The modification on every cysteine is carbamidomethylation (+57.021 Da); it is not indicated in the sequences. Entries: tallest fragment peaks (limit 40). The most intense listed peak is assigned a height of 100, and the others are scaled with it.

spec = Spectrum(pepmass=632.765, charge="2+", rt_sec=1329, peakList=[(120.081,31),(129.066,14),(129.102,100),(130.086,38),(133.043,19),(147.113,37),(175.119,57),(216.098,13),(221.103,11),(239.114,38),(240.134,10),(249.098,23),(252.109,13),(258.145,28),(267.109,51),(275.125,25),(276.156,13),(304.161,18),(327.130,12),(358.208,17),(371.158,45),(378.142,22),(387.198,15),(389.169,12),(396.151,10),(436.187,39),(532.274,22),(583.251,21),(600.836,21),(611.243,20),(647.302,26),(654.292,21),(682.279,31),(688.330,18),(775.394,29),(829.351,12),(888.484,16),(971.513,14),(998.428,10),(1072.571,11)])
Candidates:
1. HEESQAFCEK | 99%
Mods: only the fixed ones
Chemical formula: C52H77N15O20S
Calculated mass: 1263.5190 Da
Cleavages seen: 7 of 9
Cleavage: one end was not made by the enzyme
Interpreted peaks: 120.08 = immonium F; 129.10 = y1-H2O; 130.09 = y1-NH3; 133.04 = immonium C(cam); 147.11 = y1; 216.10 = internal SQ; 239.11 = a2; 249.10 = b2-H2O; 258.15 = y2-H2O; 267.11 = b2; 276.16 = y2; 378.14 = b3-H2O; 396.15 = b3; 436.19 = y3; 583.25 = y4; 611.24 = b5; 654.29 = y5; 682.28 = b6; 829.35 = b7; 998.43 = y8

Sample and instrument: Enzyme used for proteolysis: trypsin. Spectrometer: Q Exactive.